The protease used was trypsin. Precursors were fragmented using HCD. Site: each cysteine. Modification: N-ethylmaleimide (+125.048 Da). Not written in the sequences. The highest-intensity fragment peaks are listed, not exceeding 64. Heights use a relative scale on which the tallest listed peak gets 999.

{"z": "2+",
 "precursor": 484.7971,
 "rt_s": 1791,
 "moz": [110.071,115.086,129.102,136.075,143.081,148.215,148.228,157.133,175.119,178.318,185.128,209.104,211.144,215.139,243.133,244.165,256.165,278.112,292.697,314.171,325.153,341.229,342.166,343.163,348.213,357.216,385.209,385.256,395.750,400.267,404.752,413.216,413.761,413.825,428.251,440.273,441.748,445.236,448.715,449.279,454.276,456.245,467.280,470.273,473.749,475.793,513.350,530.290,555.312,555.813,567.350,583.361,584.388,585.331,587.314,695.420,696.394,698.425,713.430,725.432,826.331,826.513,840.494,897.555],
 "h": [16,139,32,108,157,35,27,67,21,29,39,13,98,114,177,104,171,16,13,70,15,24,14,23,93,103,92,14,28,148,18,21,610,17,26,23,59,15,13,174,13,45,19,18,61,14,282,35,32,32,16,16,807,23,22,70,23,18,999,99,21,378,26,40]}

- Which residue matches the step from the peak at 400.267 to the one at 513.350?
  Peak-to-peak difference 113.083; matches leucine or isoleucine (L/I), residue mass 113.084.

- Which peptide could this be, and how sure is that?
  1) AALEAIRPK (prob. 99%)

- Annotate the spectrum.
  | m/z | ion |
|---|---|
| 713.430 | y6 |
| 584.388 | y5 |
| 413.761 | y7(2+) |
| 826.513 | y7 |
| 513.350 | y4 |
| 243.133 | internal LE |
| 449.279 | y8(2+) |
| 256.165 | b3 |
| 143.081 | b2 |
| 400.267 | y3 |
| 115.086 | a2 |
| 215.139 | internal LE-28 |
| 244.165 | y2 |
| 357.216 | y6(2+) |
| 725.432 | b7 |
| 348.213 | y6-18(2+) |
| 385.209 | b4 |
| 695.420 | y6-18 |
| 314.171 | internal ALE |
| 157.133 | internal AL-28 |
| 456.245 | b5 |
| 897.555 | y8 |
| 185.128 | internal AL |
| 129.102 | y1-18 |
| 428.251 | a5 |
| 341.229 | internal AIR |
| 440.273 | y8-18(2+) |
| 404.752 | y7-18(2+) |
| 470.273 | internal EAIR |
| 475.793 | p-18(2+) |
| 292.697 | y5(2+) |

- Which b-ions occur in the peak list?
  b2, b3, b4, b5 and b7.

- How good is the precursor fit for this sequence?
  The calculated m/z equals 484.7980; accordingly, the error equals -1.9 ppm.